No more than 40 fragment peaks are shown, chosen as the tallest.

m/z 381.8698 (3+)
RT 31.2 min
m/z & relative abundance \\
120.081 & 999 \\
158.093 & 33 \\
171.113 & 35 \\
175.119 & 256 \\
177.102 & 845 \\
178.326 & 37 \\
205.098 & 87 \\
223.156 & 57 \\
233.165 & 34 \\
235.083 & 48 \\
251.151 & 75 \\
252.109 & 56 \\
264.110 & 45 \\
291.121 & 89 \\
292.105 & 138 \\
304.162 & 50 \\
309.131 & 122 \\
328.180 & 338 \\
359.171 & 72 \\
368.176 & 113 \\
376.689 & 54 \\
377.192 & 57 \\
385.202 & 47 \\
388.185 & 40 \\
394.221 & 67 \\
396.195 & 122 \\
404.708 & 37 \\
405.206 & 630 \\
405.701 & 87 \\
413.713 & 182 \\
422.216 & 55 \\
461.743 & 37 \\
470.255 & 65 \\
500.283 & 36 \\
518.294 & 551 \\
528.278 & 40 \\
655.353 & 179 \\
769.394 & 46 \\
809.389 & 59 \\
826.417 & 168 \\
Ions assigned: 175.119 = y1 +R, 304.162 = y2 +E, 405.206 = y3 +T, 518.294 = y4 +L, 655.353 = y5 +H, 328.180 = y5²⁺, 769.394 = y6 +N, 385.202 = y6²⁺, 826.417 = y7 +G, 413.713 = y7²⁺, 470.255 = y8²⁺ +I, 205.098 = b2 +GF, 158.093 = y1-NH3, 388.185 = y3-NH3, 500.283 = y4-H2O, 376.689 = y6-NH3²⁺, 809.389 = y7-NH3, 404.708 = y7-H2O²⁺, 461.743 = y8-NH3²⁺, 177.102 = a2, 171.113 = internal IG, 223.156 = internal HL-CO, 251.151 = internal HL, 252.109 = internal NH, 309.131 = internal GNH, 422.216 = internal IGNH, 120.081 = Imm-F
Candidate: GFIGNHLTER, 99%
PTMs: none
Molecular formula: C50H78N16O15
Precursor error: +3.8 ppm
Intensity explained: 84%
Bonds covered: 8 of 9
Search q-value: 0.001
Specificity: one end was not made by the enzyme
Order not shown by the fragments: G1-F2

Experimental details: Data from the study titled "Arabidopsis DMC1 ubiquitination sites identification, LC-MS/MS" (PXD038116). Recorded for this sample: organism: Arabidopsis thaliana; material: recombinant DMC1 protein purified from Escherichia coli; treatment: in vitro ubiquitination assay. Protease: trypsin. For these measurements the instrument was Orbitrap Fusion Lumos.